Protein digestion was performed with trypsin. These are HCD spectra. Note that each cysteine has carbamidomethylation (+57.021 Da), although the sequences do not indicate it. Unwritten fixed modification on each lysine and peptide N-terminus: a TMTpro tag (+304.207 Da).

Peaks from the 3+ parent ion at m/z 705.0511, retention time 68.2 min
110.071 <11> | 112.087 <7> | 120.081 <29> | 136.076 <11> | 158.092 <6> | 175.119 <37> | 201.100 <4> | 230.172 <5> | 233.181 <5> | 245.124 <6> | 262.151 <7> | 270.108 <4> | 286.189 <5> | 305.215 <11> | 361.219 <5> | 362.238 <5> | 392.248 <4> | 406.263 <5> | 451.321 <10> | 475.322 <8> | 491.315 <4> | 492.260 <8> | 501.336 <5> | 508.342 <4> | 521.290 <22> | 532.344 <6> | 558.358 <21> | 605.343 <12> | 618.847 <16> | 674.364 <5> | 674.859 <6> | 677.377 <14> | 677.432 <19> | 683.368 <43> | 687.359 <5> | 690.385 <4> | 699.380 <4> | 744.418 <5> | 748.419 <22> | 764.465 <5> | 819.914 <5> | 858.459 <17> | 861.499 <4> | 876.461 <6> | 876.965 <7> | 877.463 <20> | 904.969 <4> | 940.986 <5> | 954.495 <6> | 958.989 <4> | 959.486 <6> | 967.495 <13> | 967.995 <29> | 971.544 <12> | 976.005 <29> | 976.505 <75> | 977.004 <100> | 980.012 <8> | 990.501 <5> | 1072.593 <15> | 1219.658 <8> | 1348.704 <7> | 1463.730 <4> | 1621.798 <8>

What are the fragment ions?
175.119 y1+, 262.151 y2+, 361.219 y3+, 492.260 y4+, 605.343 y5+, 618.847 y10++, 683.368 y11++, 819.914 y14++, 876.461 y15++, 362.238 b1+, 475.322 b2+, 532.344 b3+, 748.419 b5+, 877.463 b6+, 876.965 b13++, 158.092 y1-NH3+, 245.124 y2-NH3+, 744.418 y6-NH3+, 858.459 y7-NH3+, 971.544 y8-NH3+, 1072.593 y9-NH3+, 1219.658 y10-NH3+, 1348.704 y11-NH3+, 674.364 y11-H2O++, 674.859 y11-NH3++, 1463.730 y12-NH3+, 1621.798 y14-NH3+, 699.380 precursor-NH3+++, 112.087 immonium R-NH3, 120.081 immonium F, 305.215 tag ion

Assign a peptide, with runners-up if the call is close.
GIGTDEFTLNRIMVSR (confidence 99%)